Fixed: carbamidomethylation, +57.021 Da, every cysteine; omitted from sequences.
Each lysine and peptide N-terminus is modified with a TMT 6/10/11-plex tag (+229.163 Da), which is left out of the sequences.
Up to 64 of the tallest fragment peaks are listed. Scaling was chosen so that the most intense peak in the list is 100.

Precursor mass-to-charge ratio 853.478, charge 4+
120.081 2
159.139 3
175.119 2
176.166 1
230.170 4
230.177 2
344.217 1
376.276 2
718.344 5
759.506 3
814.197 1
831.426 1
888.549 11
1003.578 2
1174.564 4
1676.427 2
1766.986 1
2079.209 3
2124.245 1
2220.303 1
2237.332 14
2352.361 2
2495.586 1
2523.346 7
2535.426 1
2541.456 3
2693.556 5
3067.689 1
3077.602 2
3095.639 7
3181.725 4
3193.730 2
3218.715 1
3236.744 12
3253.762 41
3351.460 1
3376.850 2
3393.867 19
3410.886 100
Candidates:
1. NMQDLVEDLKNKYEDEINKR (almost certain)
Mods: only the fixed ones | Molecular formula: C137[13C]16H252N34[15N]4O46S | Share of listed intensity explained: 60% | Cleavages seen: 11 of 19 | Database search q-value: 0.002 | Measured neutral mass: 3409.883 Da
Ion assignments: y1+ at 175.119, cleaved tag at 230.170, b1+ at 344.217, b4+ at 718.344, y4+ at 759.506, b5+ at 831.426, y5+ at 888.549, y6+ at 1003.578, b8+ at 1174.564, y10+ at 1766.986, y11+ at 2124.245, y12-NH3+ at 2220.303, y12+ at 2237.332, y13+ at 2352.361, b15+ at 2523.346, y16+ at 2693.556, y19+ at 3067.689, precursor+ at 3410.886

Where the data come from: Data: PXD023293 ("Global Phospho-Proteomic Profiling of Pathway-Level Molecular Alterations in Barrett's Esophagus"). Sample organism: Homo sapiens. Protease for the digest: trypsin. Instrument: Q Exactive HF-X. The peak lists were processed by MaxQuant, which moves fragments of known charge to their 1+ m/z.